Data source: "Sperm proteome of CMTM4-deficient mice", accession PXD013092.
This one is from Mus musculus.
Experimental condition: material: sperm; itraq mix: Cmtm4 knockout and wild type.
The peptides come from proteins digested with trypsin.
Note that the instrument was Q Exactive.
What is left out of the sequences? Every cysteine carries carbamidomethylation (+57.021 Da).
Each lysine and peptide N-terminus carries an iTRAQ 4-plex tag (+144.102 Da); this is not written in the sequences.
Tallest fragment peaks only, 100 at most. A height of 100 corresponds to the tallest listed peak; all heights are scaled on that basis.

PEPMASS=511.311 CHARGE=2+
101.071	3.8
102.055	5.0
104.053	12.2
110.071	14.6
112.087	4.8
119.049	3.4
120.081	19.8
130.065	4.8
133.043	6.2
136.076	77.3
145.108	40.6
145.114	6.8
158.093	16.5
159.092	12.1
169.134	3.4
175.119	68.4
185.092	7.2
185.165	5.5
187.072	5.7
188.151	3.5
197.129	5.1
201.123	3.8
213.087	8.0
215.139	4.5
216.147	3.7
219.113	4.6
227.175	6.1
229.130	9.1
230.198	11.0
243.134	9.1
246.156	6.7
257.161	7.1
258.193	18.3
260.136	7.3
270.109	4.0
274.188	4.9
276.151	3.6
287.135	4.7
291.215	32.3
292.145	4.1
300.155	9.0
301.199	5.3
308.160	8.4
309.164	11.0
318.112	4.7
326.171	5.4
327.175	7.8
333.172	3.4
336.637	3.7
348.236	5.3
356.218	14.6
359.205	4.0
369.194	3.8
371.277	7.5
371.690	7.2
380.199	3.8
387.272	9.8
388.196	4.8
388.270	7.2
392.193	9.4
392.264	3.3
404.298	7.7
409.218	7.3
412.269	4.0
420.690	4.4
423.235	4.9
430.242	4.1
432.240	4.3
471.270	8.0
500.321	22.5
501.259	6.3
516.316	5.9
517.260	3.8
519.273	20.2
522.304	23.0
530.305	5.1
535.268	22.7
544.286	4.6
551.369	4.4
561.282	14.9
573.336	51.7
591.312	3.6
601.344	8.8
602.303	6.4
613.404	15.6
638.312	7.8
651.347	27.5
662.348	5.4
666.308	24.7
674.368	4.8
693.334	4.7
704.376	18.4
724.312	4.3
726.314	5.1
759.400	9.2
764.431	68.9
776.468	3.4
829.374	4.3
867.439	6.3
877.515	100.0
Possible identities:
#1 ILELYAR (70%)
#2 LLELYAR (30%)
The I/L forms fit the peaks equally well.
Identified fragments, taking the likeliest candidate:
imm(Y) 136.076
y6 764.431
y1 175.119
whole tag 145.108
y5 651.347
y4 522.304
b3 500.321
b1 258.193
y1-NH3 158.093
b4 613.404
int LEL 356.218
a1 230.198
y3-NH3 392.193
y2-NH3 229.130
b2 371.277
y3 409.218
y2 246.156
imm(E) 102.055
imm(R-NH3) 112.087
b5 776.468